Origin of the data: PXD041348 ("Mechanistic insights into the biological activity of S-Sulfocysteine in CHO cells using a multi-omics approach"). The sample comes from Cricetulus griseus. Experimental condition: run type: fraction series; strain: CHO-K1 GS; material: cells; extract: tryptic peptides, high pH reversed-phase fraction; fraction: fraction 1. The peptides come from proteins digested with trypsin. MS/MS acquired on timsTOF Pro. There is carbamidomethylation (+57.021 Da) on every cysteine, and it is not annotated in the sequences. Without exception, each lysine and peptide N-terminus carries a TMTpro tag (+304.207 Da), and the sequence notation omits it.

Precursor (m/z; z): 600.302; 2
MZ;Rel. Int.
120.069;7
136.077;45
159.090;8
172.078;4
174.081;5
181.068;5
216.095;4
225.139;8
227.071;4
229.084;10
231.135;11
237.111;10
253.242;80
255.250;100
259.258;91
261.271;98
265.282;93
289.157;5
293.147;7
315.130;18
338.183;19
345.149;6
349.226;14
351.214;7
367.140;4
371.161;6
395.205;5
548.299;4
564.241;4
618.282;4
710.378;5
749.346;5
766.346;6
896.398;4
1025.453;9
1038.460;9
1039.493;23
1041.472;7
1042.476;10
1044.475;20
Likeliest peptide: ENAQDYR, 0.90
PTMs: only the fixed ones
Calculated mass: 1198.5903 Da
Explained intensity: 10%
Bond coverage: 3 of 6
Neutral mass: 1198.589 Da
Residues whose order the peaks leave open: A3-D5, Y6-R7
Peak labels:
m/z 338.183: y2
m/z 766.346: y6
m/z 548.299: b2
m/z 564.241: y4-NH3
m/z 136.077: imm. Y